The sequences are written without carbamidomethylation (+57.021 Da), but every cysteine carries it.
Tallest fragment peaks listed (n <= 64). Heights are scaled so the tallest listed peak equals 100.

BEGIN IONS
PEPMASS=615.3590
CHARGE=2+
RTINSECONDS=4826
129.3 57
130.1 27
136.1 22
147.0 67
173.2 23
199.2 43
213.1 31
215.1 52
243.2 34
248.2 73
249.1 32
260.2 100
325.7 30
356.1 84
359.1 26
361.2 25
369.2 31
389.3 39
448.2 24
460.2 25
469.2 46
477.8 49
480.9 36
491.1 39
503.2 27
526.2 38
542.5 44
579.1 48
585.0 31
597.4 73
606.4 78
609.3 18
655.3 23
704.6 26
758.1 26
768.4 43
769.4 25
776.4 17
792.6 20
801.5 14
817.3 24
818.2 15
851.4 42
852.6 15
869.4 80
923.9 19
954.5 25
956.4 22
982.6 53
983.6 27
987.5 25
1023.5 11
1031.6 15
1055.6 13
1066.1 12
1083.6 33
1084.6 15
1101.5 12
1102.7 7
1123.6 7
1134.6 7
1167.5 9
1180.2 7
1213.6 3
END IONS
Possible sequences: {"[+42.0106]-RVLDELTLTK": "80%"}
Measured neutral mass: 1228.703 Da
Annotation: 147.0 is y1 +K; 248.2 is y2 +T; 361.2 is y3 +L; 704.6 is y6 +ELT; 1031.6 is y9 +VLD; 199.2 is b1 +[+42.0106]-R; 526.2 is b4 +VLD; 655.3 is b5 +E; 768.4 is b6 +L; 869.4 is b7 +T; 982.6 is b8 +L; 1083.6 is b9 +T; 542.5 is b9++; 801.5 is y7-H2O; 954.5 is a8; 1055.6 is a9; 606.4 is precursor-H2O++; 769.4 is b6 13C; 983.6 is b8 13C; 1084.6 is b9 13C

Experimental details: Organism: Danio rerio. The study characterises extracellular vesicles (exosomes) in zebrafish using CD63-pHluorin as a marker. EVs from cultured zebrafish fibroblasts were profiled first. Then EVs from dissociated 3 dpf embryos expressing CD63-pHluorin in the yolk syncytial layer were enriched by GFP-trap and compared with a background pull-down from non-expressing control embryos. The sample: material: extracellular vesicles. Digestion: trypsin. Fragmentation by HCD; spectra measured on LTQ Orbitrap. MS2 resolution: low (0.5 m/z tolerance).